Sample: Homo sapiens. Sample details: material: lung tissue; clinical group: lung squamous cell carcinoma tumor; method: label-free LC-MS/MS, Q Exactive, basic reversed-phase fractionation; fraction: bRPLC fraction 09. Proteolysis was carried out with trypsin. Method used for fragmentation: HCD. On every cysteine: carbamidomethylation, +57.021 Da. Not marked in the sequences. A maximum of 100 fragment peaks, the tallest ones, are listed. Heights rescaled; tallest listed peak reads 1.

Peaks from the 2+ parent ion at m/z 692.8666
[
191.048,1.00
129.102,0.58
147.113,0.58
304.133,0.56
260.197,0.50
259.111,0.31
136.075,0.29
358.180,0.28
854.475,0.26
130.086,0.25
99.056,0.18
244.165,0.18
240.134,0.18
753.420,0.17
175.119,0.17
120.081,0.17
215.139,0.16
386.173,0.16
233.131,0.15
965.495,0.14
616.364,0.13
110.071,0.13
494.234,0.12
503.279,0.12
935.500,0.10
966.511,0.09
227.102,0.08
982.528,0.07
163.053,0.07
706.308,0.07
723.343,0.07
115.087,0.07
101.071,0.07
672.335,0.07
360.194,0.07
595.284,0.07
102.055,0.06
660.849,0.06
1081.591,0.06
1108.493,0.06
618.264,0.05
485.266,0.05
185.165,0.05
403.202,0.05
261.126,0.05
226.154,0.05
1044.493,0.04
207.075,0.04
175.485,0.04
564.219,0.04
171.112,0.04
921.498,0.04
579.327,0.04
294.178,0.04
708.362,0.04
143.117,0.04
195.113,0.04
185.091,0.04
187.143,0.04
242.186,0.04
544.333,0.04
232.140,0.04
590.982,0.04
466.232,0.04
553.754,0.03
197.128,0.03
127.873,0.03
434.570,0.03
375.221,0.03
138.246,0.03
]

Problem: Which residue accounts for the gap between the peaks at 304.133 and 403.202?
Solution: The gap comes to 99.069. The residue that fits is valine (V), residue mass 99.068.

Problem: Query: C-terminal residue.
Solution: K (lysine).

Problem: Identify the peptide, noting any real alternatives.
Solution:
#1 (carb)-M(ox)LVQTHLQDLK [0.99]

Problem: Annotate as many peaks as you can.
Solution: imm(Q) (101.071), imm(H) (110.071), y1-H2O (129.102), y1-NH3 (130.086), y1 (147.113), a1 (163.053), b1 (191.048), b2-CH4SO (240.134), y2-H2O (242.186), y2 (260.197), b2 (304.133), y3 (375.221), b3 (403.202), y4-H2O (485.266), internal-HLQD (494.234), y4 (503.279), y5 (616.364), y6 (753.420), y7 (854.475), y8-NH3 (965.495), y8 (982.528), y9 (1081.591), b9-NH3 (1108.493)

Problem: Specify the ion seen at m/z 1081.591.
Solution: That's y9 at m/z 1081.591, in other words the last 9 residues (VQTHLQDLK), charge 1+.

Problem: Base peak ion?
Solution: The m/z 191.048 peak is b1, meaning the first residue (M), charge 1+.

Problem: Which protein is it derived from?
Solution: Septin-1 (SEPTIN1, Q8WYJ6), residues 273 to 283.

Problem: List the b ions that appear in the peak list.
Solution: b1, b2 and b3.